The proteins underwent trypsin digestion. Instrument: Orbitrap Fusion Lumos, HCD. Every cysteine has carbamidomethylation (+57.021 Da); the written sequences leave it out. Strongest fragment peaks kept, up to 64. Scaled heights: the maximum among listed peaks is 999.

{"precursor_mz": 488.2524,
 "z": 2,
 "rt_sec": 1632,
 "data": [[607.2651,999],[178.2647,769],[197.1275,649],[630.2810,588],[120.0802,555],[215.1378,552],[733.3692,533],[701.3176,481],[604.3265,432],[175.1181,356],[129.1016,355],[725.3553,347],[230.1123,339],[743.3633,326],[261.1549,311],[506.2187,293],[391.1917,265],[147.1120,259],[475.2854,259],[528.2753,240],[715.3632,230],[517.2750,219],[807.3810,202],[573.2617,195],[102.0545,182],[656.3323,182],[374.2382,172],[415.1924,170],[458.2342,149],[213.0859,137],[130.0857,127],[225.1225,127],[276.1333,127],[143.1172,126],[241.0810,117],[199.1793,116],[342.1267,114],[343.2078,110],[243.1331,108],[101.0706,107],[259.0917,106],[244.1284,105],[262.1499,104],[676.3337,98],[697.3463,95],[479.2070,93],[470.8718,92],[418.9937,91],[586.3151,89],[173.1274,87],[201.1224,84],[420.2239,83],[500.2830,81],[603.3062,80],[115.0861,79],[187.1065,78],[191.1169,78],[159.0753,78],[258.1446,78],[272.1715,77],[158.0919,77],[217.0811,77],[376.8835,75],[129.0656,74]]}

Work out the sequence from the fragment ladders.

The precursor appears at m/z 488.2524 with charge 2+; its neutral mass is 974.490 Da.

For the y series, read from the C-terminus and start from water plus a proton (19.018):
y1 147.1120: +128.0942 = K
y2 261.1549: +114.0429 = N
y3 374.2382: +113.0833 = L/I
y4 475.2854: +101.0472 = T
y5 604.3265: +129.0411 = E
y6 733.3692: +129.0427 = E
Step from the last y ion to MH+: 242.13 = a gap (could be E + L/I, or K + N, in either order)

These singly charged ions give only part of the sequence: <gap 242.13>EETLNK. Each L may be isoleucine.

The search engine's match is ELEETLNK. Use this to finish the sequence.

Gap 242.13 -> EL (242.127)
The whole peptide comes to 974.492 Da, against 974.490 measured.

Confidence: near certain
Annotation:
147.11: y1+
261.15: y2+
374.24: y3+
475.29: y4+
604.33: y5+
733.37: y6+
243.13: b2+
129.10: y1-H2O+
130.09: y1-NH3+
244.13: y2-NH3+
586.32: y5-H2O+
225.12: b2-H2O+
102.05: a1+
215.14: a2+